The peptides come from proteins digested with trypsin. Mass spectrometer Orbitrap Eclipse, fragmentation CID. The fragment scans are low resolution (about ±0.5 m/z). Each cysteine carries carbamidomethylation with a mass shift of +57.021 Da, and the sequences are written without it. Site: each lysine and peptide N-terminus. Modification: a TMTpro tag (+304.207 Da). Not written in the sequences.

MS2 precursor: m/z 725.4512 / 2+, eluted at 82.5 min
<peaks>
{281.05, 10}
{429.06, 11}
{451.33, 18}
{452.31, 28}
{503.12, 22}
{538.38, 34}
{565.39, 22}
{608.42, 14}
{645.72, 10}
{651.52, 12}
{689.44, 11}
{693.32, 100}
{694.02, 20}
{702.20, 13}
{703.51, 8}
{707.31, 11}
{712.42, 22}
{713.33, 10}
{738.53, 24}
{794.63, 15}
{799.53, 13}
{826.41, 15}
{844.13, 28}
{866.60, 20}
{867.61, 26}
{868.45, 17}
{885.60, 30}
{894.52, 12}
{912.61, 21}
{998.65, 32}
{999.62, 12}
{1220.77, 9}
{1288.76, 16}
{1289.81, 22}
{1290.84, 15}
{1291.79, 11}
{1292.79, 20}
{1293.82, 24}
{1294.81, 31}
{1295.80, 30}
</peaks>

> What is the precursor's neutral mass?
The calculation (m/z − 1.00728) × 2 returns 1448.888 Da.

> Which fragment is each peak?
| m/z | ion |
|---|---|
| 451.33 | y1 |
| 452.31 | b1 |
| 538.38 | y2 |
| 565.39 | b2 |
| 651.52 | y3 |
| 712.42 | b3 |
| 713.33 | b3 M+1 |
| 738.53 | y4 |
| 799.53 | b4 |
| 885.60 | y5 |
| 894.52 | b5-H2O |
| 912.61 | b5 |
| 998.65 | y6 |
| 999.62 | b6 |

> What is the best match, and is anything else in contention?
FLFSISK - 0.95

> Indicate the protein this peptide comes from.
Rod cGMP-specific 3',5'-cyclic phosphodiesterase subunit beta (PDE6B, P35913), residues 543 to 549 (other genes whose proteins hold it: 1).

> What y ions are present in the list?
y1, y2, y3, y4, y5 and y6.